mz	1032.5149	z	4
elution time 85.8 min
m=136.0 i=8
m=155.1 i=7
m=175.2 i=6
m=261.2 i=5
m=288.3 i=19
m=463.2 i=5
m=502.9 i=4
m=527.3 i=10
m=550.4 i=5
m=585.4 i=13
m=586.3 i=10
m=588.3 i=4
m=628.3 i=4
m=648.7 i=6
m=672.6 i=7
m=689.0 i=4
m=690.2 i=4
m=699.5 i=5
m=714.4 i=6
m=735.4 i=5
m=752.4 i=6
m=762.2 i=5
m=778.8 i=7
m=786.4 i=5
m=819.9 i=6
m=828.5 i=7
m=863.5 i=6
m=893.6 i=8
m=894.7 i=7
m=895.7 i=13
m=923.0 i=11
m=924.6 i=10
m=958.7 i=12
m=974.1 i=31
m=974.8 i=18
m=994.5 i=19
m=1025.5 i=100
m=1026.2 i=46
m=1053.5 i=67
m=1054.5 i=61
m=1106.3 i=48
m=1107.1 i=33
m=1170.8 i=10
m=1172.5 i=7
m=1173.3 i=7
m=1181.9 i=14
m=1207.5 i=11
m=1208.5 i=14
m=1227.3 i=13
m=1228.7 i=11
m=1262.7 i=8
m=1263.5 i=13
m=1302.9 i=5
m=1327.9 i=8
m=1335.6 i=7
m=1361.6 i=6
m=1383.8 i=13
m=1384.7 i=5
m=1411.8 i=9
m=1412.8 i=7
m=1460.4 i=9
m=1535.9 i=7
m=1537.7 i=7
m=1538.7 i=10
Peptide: GRELEPELEPGPGPGSALEPGEEFEIVDRSQLPGPGDLR at M+1, uncertain, 40%
Marked peaks:
1025.5  y30^3
1053.5  b9
1106.3  y20^2
974.1  y28^3
288.3  y2
1227.3  y22^2
585.4  b5
958.7  b19^2
1207.5  b11
527.3  b9^2
924.6  b8
1170.8  y21^2
1411.8  y27^2
1460.4  y28^2
1262.7  y23^2
1361.6  b13
175.2  y1
1302.9  b25^2
762.2  y14^2

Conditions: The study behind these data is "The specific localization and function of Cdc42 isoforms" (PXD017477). Biological source: Homo sapiens. Proteolysis was carried out with trypsin. Instrument used: Orbitrap Fusion. Fragmentation used: HCD. Fragment tolerance: 0.5 m/z.